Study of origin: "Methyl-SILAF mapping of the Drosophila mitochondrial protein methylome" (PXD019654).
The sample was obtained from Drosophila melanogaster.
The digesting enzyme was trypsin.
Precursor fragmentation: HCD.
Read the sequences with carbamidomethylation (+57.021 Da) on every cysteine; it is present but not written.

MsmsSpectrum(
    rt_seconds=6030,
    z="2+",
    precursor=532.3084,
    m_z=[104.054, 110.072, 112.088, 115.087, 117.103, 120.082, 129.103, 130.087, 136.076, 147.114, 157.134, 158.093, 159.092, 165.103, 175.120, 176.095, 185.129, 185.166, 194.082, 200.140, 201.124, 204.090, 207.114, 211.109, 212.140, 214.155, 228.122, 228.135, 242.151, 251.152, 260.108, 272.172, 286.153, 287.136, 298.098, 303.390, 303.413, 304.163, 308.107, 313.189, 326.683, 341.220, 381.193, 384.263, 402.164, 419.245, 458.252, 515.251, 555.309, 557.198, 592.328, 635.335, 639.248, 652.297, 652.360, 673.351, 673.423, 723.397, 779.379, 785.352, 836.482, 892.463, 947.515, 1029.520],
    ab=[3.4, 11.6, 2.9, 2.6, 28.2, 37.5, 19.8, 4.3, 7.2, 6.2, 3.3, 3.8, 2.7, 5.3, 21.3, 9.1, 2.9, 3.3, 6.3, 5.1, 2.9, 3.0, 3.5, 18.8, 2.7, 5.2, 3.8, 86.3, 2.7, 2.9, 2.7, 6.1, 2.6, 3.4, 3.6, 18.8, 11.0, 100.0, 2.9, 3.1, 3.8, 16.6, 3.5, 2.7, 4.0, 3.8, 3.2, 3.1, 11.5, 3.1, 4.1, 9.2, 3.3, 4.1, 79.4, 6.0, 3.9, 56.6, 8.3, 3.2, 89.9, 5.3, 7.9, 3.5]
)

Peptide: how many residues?
A total of 9 residues.

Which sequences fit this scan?
VQIAPPWPR - 99%

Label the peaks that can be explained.
175.120 y1, 272.172 y2, 458.252 y3, 555.309 y4, 652.360 y5, 326.683 y5^2, 723.397 y6, 836.482 y7, 228.135 b2, 341.220 b3, 158.093 y1-17, 635.335 y5-17, 947.515 y8-17, 211.109 b2-17, 200.140 a2, 157.134 int IA-28, 185.129 int IA, 214.155 int QI-28, 242.151 int QI, 313.189 int QIA, 381.193 int PPW, 112.088 immonium R-17, 159.092 immonium W

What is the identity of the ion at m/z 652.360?
m/z 652.360: y5, the last 5 residues (PPWPR), charge 1+.